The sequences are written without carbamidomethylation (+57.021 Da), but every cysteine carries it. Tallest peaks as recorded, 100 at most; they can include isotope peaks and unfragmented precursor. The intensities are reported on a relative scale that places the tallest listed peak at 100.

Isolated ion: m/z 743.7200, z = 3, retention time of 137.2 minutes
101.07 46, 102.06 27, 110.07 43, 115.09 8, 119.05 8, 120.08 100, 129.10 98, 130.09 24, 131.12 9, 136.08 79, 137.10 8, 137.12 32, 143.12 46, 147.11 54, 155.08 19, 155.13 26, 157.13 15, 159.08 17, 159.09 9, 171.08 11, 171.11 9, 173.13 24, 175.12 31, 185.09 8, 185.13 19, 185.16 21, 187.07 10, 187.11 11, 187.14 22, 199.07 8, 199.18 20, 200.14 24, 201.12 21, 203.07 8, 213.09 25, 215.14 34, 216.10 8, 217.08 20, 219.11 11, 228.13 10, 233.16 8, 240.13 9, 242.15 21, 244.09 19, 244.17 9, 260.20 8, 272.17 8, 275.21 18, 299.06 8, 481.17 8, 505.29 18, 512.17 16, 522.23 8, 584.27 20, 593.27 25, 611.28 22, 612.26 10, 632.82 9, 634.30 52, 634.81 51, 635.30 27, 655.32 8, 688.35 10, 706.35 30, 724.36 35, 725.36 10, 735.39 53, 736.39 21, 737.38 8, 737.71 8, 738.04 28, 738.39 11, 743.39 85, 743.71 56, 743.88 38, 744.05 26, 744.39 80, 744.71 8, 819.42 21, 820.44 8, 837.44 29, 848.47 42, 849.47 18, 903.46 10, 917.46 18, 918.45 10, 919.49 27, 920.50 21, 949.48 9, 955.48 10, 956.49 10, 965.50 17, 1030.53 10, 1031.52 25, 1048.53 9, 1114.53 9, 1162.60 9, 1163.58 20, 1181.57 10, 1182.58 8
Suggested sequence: ESVSHAILQTDQALTETEKK at M+1 [strong, 90%]
Matched intensity: 35% | Bonds covered: 13 of 19 | Species: Homo sapiens | Measured neutral mass: 2228.138 Da (M+1 peak)
Peak identities:
mz,ion
101.07,imm(Q)
102.06,a1
110.07,imm(H)
129.10,y1-H2O
130.09,y1-NH3
147.11,y1
199.07,b2-H2O
217.08,b2
275.21,y2
505.29,y4
522.23,b5-H2O
593.27,b6-H2O
611.28,b6
655.32,b12++
706.35,b7-H2O
724.36,b7
725.36,b7 13C
735.39,y6
736.39,y6 13C
737.38,parent-H2O+++
737.71,parent-H2O+++ 13C
738.39,b14-H2O++
837.44,b8
848.47,y7
919.49,y8
920.50,y8 13C
965.50,b9
1030.53,y9-NH3
1048.53,b10-H2O
1162.60,y10
1163.58,b11-H2O
1181.57,b11

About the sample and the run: organism=Homo sapiens. Recorded for this sample: material: formalin-fixed paraffin-embedded tumor tissue; clinical group: diffuse large B-cell lymphoma; mixed: patient tumor and super-SILAC cell line standard; extract: tryptic peptides, strong anion exchange fractionation. The proteins were cleaved with trypsin. Ion dissociation was performed by HCD.